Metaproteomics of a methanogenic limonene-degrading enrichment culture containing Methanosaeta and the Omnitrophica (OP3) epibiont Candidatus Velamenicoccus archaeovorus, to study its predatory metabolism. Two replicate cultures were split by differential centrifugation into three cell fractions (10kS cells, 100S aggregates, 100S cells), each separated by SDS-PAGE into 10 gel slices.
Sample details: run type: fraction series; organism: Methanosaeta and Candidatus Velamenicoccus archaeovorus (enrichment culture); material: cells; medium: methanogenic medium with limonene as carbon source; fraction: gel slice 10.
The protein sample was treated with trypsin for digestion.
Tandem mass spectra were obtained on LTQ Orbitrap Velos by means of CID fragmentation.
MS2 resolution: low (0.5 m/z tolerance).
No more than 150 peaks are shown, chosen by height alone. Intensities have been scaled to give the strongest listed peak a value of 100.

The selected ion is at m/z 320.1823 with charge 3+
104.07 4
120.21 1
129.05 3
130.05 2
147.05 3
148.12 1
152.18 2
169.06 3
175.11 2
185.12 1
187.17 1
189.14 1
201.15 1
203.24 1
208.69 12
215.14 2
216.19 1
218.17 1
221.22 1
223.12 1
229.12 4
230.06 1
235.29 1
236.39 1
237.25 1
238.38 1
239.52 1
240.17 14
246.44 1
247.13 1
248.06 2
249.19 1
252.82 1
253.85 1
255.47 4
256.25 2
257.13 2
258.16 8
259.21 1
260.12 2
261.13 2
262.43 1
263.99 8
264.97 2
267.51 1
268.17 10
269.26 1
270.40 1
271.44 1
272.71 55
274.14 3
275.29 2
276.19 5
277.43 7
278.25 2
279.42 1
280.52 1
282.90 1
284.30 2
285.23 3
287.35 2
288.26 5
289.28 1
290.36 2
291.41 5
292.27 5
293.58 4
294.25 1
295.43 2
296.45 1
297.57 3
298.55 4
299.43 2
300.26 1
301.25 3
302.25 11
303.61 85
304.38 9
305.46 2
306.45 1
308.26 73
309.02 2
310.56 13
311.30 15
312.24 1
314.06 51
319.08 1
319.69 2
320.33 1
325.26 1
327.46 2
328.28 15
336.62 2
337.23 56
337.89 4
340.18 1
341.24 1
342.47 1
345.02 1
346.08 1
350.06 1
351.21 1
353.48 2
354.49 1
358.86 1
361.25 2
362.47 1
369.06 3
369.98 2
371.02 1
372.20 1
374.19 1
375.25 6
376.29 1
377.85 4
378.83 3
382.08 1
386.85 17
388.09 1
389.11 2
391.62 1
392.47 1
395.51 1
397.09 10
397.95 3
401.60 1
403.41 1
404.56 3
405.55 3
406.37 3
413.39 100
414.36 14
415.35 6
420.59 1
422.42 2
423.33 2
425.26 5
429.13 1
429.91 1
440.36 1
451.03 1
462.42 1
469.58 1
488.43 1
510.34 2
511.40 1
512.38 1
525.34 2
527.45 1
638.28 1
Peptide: EGVEQIRK
Confidence in the match: confident, 99%
Competing matches: none
Chemical formula: C40H71N13O14; Error: +0.8 ppm; Explained intensity: 18%; Backbone bonds with an ion: 3 of 7; Measured neutral mass: 957.525 Da; Residues the ladder does not order: E1-G2, E4-R7
Peaks accounted for: 147.05 is y1, 337.23 is y5 2+, 386.85 is y6 2+, 268.17 is b3-H2O, 397.09 is b4-H2O, 314.06 is precursor-H2O 3+, 397.95 is b4-H2O M+1